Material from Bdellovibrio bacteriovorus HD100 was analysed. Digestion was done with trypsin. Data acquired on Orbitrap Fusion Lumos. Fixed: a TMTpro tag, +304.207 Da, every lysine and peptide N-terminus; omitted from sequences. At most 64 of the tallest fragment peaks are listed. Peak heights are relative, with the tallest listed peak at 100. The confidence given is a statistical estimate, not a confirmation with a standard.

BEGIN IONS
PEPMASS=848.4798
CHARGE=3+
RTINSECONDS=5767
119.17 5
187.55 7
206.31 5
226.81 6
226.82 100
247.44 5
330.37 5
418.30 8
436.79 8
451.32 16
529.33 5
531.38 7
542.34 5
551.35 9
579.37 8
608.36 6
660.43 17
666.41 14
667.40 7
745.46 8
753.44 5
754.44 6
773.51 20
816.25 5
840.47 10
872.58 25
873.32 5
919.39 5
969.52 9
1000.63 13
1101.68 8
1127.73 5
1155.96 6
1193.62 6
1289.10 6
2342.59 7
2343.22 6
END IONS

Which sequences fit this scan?
ILELVQTMTQIESSSQK
Conf.: 99%
Runners-up: -

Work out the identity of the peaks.
b1 (418.30), y1 (451.32), b2 (531.38), y2 (579.37), b3 (660.43), y3 (666.41), y4 (753.44), b4 (773.51), y5 (840.47), b5 (872.58), y6 (969.52), b6 (1000.63), b7 (1101.68)

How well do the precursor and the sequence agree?
The calculated m/z is 848.4797, so the error is +0.1 ppm.

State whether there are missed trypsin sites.
No missed sites.

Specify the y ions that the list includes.
y1, y2, y3, y4, y5 and y6.